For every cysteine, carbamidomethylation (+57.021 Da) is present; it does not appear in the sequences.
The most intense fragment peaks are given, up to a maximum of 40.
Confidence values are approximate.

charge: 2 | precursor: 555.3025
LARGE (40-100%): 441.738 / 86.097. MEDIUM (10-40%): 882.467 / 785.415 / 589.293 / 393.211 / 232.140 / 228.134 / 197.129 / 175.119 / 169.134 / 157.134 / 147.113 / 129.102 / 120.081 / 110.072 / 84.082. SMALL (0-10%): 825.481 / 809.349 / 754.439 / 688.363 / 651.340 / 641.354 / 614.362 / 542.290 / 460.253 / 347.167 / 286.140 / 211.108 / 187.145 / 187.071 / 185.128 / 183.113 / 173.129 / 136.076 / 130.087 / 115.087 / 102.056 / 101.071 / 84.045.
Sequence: LNPPVEIN(deam)GR (99%)
Modified residues: deamidation on N8 | Molecular formula: C48H80N14O16 | Monoisotopic mass: 1108.5877 Da | Observed mass: 1108.590 Da | Order not fixed by the main ion series: L1-N2
Identified fragments:
m/z 84.045: imm. E-H2O
m/z 86.097: imm. L/I
m/z 102.056: imm. E
m/z 169.134: internal PV-CO
m/z 175.119: y1
m/z 197.129: internal PV
m/z 211.108: b2-NH3
m/z 228.134: b2
m/z 232.140: y2
m/z 286.140: internal IN(deam)G
m/z 347.167: y3
m/z 393.211: y7^2+
m/z 441.738: y8^2+
m/z 460.253: y4
m/z 589.293: y5
m/z 651.340: internal PPVEIN(deam)
m/z 688.363: y6
m/z 785.415: y7
m/z 882.467: y8

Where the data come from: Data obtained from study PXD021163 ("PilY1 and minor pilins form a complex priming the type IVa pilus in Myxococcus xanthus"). Material from Myxococcus xanthus DK 1622 was analysed. Sample details: strain: DK1622 derivative. Proteolysis was carried out with trypsin. Recorded on Q Exactive.